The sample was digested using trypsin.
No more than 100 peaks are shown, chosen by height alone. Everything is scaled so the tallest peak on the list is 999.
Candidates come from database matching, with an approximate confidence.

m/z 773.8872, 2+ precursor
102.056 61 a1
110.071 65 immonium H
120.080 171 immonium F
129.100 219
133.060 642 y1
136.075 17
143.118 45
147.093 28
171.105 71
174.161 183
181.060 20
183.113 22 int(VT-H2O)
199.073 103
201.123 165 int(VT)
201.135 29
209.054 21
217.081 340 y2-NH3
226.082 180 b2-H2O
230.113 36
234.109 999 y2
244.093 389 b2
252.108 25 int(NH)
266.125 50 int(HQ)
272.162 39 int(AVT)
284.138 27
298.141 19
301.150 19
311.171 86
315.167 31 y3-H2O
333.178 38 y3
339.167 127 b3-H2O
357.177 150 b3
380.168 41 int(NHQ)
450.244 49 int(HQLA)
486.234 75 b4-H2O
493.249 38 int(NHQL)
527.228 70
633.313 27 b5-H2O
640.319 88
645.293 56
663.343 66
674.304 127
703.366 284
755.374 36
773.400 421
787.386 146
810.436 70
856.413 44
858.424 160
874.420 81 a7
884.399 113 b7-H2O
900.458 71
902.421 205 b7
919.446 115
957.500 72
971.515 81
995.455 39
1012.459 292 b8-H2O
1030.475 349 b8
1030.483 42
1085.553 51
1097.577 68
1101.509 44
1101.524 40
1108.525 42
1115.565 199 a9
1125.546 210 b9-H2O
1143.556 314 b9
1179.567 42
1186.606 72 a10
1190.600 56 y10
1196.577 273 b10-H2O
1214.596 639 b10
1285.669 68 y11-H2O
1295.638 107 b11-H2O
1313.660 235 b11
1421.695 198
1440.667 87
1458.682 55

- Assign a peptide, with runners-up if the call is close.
  ENLFFNHQLAVTN
Match probability: 99%

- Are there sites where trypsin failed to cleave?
  None were missed.